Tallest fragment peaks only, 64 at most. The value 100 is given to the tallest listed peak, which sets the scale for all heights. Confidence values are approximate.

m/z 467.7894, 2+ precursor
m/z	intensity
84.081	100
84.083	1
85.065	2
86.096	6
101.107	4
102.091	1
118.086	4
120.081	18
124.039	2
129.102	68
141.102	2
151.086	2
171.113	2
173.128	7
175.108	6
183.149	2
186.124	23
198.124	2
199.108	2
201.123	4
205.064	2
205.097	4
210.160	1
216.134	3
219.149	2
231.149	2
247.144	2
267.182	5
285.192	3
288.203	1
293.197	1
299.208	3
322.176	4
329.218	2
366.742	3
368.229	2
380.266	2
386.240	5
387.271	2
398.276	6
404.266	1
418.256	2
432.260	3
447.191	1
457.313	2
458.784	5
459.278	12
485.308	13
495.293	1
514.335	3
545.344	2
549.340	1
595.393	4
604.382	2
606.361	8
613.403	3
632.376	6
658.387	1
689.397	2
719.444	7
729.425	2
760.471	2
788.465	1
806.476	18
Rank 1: KSLGKVFGV - 0.99
Modifications: none
Monoisotopic mass: 933.5648 Da
Bonds covered: 8 of 8
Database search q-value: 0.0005
Protein: RecQ-like DNA helicase BLM (BLM, P54132)
Location: 1227-1235
Measured neutral mass: 933.564 Da
Annotation: y1 at 118.086; y2 at 175.108; y3 at 322.176; y5 at 549.340; y6 at 606.361; y7 at 719.444; y8 at 806.476; b2 at 216.134; b3 at 329.218; b4 at 386.240; b5 at 514.335; b6 at 613.403; b7 at 760.471; y8-H2O at 788.465; b2-H2O at 198.124; b2-NH3 at 199.108; b4-H2O at 368.229; b6-H2O at 595.393; a1 at 101.107; parent-H2O^2+ at 458.784; parent-NH3^2+ at 459.278; internal GKV at 285.192; internal LGK at 299.208; internal LGKV at 398.276; internal GKVF at 432.260; Imm-K-NH3 at 84.081; Imm-L/I at 86.096; Imm-F at 120.081

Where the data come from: Sample: Homo sapiens. Conditions of this sample: run type: fraction series; strain: SK-N-MC expressing HLA-A*02:01; material: cells; health: Ewing sarcoma; treatment: interferon gamma; dose: 100 IU/mL; time: 24 h; extract: HLA class I peptides (bb7.2 immunoprecipitation); fraction: 10. No protease was added before measurement. Run on Orbitrap Fusion, fragmented with HCD.